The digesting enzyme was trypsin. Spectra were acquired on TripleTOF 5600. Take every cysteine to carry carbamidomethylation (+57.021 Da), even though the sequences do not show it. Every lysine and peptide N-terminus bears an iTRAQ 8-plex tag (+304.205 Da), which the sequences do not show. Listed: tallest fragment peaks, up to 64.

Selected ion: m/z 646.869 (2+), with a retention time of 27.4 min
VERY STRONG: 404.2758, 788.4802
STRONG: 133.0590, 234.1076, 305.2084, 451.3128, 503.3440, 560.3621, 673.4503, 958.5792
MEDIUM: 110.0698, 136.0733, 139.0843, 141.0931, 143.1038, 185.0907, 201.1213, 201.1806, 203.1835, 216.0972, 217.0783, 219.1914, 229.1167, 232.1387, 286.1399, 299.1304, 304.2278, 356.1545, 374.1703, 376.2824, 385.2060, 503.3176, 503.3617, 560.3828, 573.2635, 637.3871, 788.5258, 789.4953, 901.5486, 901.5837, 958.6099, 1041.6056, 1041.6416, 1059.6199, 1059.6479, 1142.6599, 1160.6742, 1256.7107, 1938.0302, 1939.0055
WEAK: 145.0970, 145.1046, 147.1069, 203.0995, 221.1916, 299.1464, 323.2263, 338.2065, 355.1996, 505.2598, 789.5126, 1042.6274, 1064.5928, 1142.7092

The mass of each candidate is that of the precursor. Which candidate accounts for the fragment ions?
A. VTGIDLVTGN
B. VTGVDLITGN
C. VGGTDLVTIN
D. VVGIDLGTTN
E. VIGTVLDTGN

D fits best. Count the b and y ions that match: 3 for A, 3 for B, 3 for C, 12 for D and 3 for E.

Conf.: secure
Peak assignments: 133.0590 = y1; 234.1076 = y2; 505.2598 = y5; 404.2758 = b1; 503.3440 = b2; 560.3621 = b3; 673.4503 = b4; 788.4802 = b5; 901.5486 = b6; 958.5792 = b7; 1059.6479 = b8; 1160.6742 = b9; 216.0972 = y2-H2O; 217.0783 = y2-NH3; 374.1703 = y4-H2O; 1041.6416 = b8-H2O; 1142.6599 = b9-H2O; 376.2824 = a1; 185.0907 = internal TT-H2O; 201.1213 = internal ID-CO; 203.0995 = internal TT; 229.1167 = internal ID; 286.1399 = internal GID; 385.2060 = internal VGID; 305.2084 = tag ion